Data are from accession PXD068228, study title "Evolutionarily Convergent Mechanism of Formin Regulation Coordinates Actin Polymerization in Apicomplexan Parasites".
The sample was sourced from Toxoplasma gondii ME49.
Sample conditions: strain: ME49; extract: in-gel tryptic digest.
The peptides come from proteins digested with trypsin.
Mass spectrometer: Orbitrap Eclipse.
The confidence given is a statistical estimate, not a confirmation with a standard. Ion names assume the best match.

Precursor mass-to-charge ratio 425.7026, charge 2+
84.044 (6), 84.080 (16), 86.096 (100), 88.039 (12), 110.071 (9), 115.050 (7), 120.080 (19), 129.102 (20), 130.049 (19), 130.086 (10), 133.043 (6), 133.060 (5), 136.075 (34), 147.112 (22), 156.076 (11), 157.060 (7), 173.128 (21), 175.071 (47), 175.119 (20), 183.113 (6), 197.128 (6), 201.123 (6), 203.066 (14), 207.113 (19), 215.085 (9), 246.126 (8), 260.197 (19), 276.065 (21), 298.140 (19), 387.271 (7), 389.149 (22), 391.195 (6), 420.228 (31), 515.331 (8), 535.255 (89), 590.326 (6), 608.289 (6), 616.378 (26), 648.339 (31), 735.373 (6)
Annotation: 147.112 (y1) | 260.197 (y2) | 420.228 (y3) | 535.255 (y4) | 648.339 (y5) | 735.373 (y6) | 203.066 (b2) | 129.102 (y1-H2O) | 130.086 (y1-NH3) | 298.140 (b3-H2O) | 88.039 (a1) | 175.071 (a2) | 173.128 (internal SI-CO) | 183.113 (internal SI-H2O) | 201.123 (internal SI) | 276.065 (internal DC[Carbamidomethyl]) | 389.149 (internal IDC[Carbamidomethyl]) | 84.080 (immonium K-NH3) | 86.096 (immonium L/I) | 133.043 (immonium C(cam))
Possible sequences: {"DSIDC[Carbamidomethyl]LK": 0.99}
Mods: carbamidomethylation on C5 | Precursor error: +0.5 ppm | Intensity explained: 68% | Cleavages seen: 6 of 6 | Stretches of unproven order: none